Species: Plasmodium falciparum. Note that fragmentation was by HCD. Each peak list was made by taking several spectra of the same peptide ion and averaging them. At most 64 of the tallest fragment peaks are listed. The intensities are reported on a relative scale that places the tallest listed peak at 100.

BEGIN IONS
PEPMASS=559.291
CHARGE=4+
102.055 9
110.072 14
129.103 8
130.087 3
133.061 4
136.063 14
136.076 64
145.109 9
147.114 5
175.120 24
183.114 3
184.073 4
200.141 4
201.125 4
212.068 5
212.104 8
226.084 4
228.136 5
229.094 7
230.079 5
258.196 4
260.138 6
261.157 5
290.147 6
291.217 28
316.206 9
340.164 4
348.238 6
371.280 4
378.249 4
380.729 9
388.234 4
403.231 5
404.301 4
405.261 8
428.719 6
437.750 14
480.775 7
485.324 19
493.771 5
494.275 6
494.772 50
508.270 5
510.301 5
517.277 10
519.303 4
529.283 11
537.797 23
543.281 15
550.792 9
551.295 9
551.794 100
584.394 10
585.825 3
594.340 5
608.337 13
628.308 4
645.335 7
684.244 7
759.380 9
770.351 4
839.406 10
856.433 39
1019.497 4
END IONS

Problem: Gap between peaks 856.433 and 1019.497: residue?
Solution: With a residue mass of 163.063, tyrosine (Y) matches the gap of 163.064.

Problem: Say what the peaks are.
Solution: 175.120 (y1 +R), 290.147 (y2 +D), 403.231 (y3 +I), 517.277 (y4 +N), 645.335 (y5 +Q), 759.380 (y6 +N), 856.433 (y7 +P), 428.719 (y7 2+), 1019.497 (y8 +Y), 260.138 (b1 +[iTRAQ4plex]-D), 316.206 (b3 2+ +K[iTRAQ4plex]V), 380.729 (b4 2+ +E), 437.750 (b5 2+ +N), 494.772 (b6 2+ +N), 551.794 (b7 2+ +N), 608.337 (b8 2+ +I), 628.308 (y5-NH3), 839.406 (y7-NH3), 543.281 (b7-NH3 2+), 200.141 (int NI-CO), 212.104 (int PN), 228.136 (int NI), 229.094 (int NN), 340.164 (int PNQ), 102.055 (imm. E), 136.076 (imm. Y), 145.109 (whole tag)

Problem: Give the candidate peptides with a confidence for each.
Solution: [iTRAQ4plex]-DK[iTRAQ4plex]VENNNIYPNQNIDR (prob. 0.99)

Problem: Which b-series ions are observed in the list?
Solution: b1, b3, b4, b5, b6, b7 and b8.

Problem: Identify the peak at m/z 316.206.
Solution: The peak at m/z 316.206 belongs to b3 2+, i.e. the first 3 residues (DKV), charge 2+.

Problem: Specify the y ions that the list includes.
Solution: y1, y2, y3, y4, y5, y6, y7 and y8.